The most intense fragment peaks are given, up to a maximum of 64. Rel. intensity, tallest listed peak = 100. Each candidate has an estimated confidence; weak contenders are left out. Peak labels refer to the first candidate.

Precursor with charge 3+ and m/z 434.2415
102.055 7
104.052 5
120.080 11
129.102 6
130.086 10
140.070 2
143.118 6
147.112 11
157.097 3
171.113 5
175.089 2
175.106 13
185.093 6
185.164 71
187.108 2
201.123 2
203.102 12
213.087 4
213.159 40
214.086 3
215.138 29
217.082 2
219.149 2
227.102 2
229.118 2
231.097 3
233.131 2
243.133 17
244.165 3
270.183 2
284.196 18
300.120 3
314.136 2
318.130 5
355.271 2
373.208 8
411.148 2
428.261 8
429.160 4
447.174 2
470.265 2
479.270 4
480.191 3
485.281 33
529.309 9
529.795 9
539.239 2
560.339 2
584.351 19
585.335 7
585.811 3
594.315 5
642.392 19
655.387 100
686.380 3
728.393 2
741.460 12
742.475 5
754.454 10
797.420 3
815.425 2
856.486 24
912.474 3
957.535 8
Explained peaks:
147.112	y1
373.208	y3
187.108	y3^2
529.309	y4
642.392	y5
741.460	y6
856.486	y7
957.535	y8
479.270	y8^2
529.795	y9^2
594.315	y10^2
243.133	b2
129.102	y1-H2O
130.086	y1-NH3
470.265	y8-H2O^2
215.138	a2
300.120	int TTD-H2O
318.130	int TTD
447.174	int ETTD
102.055	imm E
Likeliest peptide: IETTDVLRPEK, probability 99%
Chemical formula: C56H97N15O20 | Calculated monoisotopic mass: 1299.7034 Da | Mass error: -0.6 ppm

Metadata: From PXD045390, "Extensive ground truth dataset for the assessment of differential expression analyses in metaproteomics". The digesting enzyme was trypsin. How were the spectra acquired? On Orbitrap Exploris 480, using HCD.